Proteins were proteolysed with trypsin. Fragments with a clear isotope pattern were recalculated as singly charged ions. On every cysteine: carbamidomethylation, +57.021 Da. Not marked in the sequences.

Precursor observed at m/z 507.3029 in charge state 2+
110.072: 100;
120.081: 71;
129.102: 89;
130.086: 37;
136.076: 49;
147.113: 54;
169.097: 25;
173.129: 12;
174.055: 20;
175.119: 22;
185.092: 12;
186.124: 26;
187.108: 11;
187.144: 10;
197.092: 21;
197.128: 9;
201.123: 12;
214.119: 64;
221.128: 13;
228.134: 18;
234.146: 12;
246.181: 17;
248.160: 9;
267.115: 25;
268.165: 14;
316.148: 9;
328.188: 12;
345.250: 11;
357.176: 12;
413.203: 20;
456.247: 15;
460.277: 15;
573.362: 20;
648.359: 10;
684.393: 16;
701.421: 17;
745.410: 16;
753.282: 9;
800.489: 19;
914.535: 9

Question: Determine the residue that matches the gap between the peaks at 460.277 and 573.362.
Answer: Measured gap 113.085 versus residue mass 113.084: a match to leucine or isoleucine (L/I).

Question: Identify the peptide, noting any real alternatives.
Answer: VNVQLDVVK
Confidence: 0.99

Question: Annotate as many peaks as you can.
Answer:
147.113	y1
246.181	y2
345.250	y3
460.277	y4
573.362	y5
701.421	y6
800.489	y7
914.535	y8
214.119	b2
129.102	y1-H2O
130.086	y1-NH3
684.393	y6-NH3
197.092	b2-NH3
186.124	a2
328.188	LDV internal
357.176	QLD internal
456.247	VQLD internal

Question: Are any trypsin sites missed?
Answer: None were missed.

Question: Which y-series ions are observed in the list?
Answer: y1, y2, y3, y4, y5, y6, y7 and y8.

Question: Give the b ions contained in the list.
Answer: b2.

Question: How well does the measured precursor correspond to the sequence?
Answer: Theory gives m/z 507.3031; the error is then -0.4 ppm.